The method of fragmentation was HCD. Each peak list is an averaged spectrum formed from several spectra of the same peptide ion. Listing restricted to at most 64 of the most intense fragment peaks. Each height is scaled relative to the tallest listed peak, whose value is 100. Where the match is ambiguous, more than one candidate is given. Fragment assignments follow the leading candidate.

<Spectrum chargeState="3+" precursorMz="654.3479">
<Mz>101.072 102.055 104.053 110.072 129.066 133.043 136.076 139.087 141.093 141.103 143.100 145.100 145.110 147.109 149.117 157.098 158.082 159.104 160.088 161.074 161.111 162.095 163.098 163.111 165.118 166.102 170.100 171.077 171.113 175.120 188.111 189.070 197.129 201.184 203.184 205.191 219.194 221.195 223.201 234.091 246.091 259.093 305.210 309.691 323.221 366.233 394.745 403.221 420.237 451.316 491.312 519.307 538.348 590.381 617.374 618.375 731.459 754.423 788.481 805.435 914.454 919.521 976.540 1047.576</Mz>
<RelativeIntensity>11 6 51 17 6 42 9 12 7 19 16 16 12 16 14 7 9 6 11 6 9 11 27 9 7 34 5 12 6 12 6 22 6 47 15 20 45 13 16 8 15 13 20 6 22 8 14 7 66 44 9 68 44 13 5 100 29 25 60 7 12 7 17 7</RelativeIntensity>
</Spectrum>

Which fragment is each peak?
* 451.316 = y1
* 538.348 = y2
* 754.423 = y4
* 914.454 = y5
* 420.237 = b1
* 519.307 = b2
* 618.375 = b3
* 731.459 = b4
* 788.481 = b5
* 919.521 = b6
* 976.540 = b7
* 1047.576 = b8
* 491.312 = a2
* 590.381 = a3
* 101.072 = internal-GA-CO
* 129.066 = internal-GA
* 161.074 = internal-GM-CO
* 171.113 = internal-IG
* 189.070 = internal-GM
* 246.091 = internal-GMG
* 104.053 = immonium M
* 133.043 = immonium C(cam)
* 305.210 = cleaved tag

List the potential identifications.
(itraq8)-DVVIGMGAC(cam)TDSK(itraq8)
Reliability: very strong

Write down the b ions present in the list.
b1, b2, b3, b4, b5, b6, b7 and b8.